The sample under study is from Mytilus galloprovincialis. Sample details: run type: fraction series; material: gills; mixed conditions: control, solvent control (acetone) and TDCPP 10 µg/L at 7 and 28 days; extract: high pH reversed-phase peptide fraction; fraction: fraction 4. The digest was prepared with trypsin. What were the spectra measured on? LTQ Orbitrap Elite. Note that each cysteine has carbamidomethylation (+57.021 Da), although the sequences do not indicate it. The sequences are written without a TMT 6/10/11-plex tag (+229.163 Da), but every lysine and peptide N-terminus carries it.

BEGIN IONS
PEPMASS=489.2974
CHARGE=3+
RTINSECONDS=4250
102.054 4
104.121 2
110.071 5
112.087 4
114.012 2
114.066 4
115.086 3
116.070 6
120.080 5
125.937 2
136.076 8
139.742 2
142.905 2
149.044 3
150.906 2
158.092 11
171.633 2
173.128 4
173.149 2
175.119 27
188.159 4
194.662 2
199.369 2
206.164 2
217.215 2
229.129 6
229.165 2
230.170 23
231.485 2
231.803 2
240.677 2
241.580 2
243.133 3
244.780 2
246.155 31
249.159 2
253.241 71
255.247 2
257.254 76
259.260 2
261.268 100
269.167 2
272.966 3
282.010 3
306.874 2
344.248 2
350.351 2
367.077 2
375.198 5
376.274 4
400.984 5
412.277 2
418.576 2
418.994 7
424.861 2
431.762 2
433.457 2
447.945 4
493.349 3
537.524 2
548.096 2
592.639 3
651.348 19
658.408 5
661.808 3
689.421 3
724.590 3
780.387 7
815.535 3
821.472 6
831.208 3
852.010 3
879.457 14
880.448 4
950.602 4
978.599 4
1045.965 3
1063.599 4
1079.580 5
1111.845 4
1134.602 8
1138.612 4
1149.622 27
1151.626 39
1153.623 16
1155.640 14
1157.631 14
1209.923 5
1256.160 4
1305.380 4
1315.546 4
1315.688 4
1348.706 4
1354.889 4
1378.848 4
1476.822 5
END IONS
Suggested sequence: KVEYIEAR
Chance of being right: 99%
Mods: only the fixed ones
Chemical formula: C61[13C]8H114N14[15N]2O18
Monoisotopic mass: 1464.8706 Da
Precursor error: -0.2 ppm
Bonds covered: 7 of 7
Precursor neutral mass: 1464.870 Da
Peak labels: y2 at 246.155, y1 at 175.119, cleaved tag at 230.170, y5 at 651.348, y7 at 879.457, y1-NH3 at 158.092, immonium Y at 136.076, y6 at 780.387, y2-NH3 at 229.129, y3 at 375.198, immonium E at 102.054, b4 at 978.599, a4 at 950.602, immonium R-NH3 at 112.087, b3 at 815.535